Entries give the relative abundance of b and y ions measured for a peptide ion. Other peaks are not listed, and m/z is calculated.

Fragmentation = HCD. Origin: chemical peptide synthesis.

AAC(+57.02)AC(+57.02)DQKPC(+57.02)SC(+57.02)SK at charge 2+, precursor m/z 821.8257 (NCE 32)
1340.539: 17% y11
1269.502: 23% y10
1109.471: 28% y9
994.444: 15% y8
866.386: 16% y7
786.307: 13% y13^2
750.789: 25% y12^2
738.291: 100% y6
670.773: 10% y11^2
534.180: 9% b5
481.208: 9% y4
374.149: 16% b4
303.112: 40% b3
234.145: 11% y2

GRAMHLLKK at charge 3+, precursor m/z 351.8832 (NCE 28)
779.435: 22% b7
666.350: 45% b6
553.266: 100% b5
416.207: 77% b4
390.221: 23% b7^2
388.292: 38% y3
333.679: 58% b6^2
277.137: 84% b5^2
275.208: 62% y2
147.113: 55% y1

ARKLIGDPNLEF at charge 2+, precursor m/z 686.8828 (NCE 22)
1145.620: 1% y10
1078.637: 10% b10
1017.525: 1% y9
965.553: 5% b9
904.441: 2% y8
851.510: 1% b8
791.357: 3% y7
754.457: 56% b7
639.430: 2% b6
619.309: 41% y5
604.343: 100% b11^2
582.409: 9% b5
539.822: 37% b10^2
483.280: 7% b9^2
469.325: 2% b4
408.213: 2% y3
356.240: 1% b3
295.129: 3% y2
228.146: 1% b2
166.086: 8% y1